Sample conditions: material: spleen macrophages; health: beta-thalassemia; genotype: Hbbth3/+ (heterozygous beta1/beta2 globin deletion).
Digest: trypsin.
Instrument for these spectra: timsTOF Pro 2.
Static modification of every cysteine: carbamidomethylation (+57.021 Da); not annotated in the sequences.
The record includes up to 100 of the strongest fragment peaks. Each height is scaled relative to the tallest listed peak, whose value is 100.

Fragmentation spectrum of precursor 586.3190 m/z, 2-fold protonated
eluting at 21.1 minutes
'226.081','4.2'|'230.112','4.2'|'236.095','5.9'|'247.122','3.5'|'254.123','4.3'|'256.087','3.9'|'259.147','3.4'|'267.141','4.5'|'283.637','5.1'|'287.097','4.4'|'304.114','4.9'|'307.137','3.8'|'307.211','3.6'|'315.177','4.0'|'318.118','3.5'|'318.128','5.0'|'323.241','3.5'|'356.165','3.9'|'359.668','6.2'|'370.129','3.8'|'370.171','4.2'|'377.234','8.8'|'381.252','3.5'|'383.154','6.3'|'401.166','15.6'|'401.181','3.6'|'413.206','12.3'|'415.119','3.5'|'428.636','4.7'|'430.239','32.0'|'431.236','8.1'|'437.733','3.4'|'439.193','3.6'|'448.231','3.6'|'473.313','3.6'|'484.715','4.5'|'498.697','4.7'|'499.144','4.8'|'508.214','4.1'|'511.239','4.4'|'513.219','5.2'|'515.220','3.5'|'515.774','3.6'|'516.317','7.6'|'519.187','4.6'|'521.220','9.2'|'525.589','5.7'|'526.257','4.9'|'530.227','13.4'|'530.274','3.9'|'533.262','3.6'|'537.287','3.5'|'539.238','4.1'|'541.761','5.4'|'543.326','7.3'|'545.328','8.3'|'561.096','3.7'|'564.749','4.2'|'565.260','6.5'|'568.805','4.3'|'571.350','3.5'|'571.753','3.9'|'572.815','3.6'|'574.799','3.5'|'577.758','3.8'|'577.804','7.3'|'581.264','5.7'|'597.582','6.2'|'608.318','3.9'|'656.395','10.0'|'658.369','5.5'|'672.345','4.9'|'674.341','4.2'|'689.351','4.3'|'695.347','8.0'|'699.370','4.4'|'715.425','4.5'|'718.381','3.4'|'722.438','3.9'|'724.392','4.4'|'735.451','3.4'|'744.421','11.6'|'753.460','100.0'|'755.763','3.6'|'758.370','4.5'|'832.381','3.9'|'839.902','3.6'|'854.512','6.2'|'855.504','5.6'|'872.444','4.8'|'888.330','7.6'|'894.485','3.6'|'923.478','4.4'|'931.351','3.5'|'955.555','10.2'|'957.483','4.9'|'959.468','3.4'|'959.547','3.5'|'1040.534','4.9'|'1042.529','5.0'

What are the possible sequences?
1. SETTPLLPGTR: 99%

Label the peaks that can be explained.
430.24 -> y4; 543.33 -> y5; 753.46 -> y7; 377.23 -> y7^2; 854.51 -> y8; 955.56 -> y9; 318.13 -> b3; 315.18 -> y3-H2O; 735.45 -> y7-H2O; 401.17 -> b4-H2O; 724.39 -> b7-H2O; 577.80 -> parent-NH3^2; 381.25 -> int(LLPG)

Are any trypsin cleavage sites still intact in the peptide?
No site was missed.